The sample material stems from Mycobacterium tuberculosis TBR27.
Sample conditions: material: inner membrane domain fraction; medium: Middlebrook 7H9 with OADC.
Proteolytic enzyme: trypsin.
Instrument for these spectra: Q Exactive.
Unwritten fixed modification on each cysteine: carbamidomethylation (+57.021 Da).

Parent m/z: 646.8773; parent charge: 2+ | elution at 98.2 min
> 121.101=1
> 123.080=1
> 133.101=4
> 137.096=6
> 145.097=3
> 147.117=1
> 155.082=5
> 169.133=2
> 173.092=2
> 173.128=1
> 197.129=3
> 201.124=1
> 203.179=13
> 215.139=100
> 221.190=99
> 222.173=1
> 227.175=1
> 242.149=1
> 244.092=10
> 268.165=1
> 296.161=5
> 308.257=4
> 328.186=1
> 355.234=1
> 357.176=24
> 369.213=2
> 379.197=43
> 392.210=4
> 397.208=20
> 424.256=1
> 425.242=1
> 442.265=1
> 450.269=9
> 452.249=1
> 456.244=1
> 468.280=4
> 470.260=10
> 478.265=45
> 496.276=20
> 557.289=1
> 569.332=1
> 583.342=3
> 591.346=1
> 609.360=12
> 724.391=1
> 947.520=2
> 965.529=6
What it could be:
* [-17.0265]-QLATVIDQLLPV, 0.99
Mods: cyclisation to pyroglutamate on the N-terminus | Formula: C60H101N13O18 | Mass error: +1.0 ppm | Bond coverage: 7 of 11 | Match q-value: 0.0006
Fragment ions:
145.097 AT-28 internal
155.082 AT-18 internal
173.092 AT internal
173.128 TV-28 internal
197.129 a2
201.124 TV internal
215.139 y2
227.175 LL internal
242.149 QL internal
244.092 DQ internal
268.165 a3
296.161 b3
328.186 VID internal
355.234 QLL internal
357.176 IDQ internal
369.213 a4
379.197 b4-18
397.208 b4
456.244 VIDQ internal
468.280 a5
470.260 IDQL internal
478.265 b5-18
496.276 b5
591.346 b6-18
609.360 b6
724.391 b7
947.520 b9-18
965.529 b9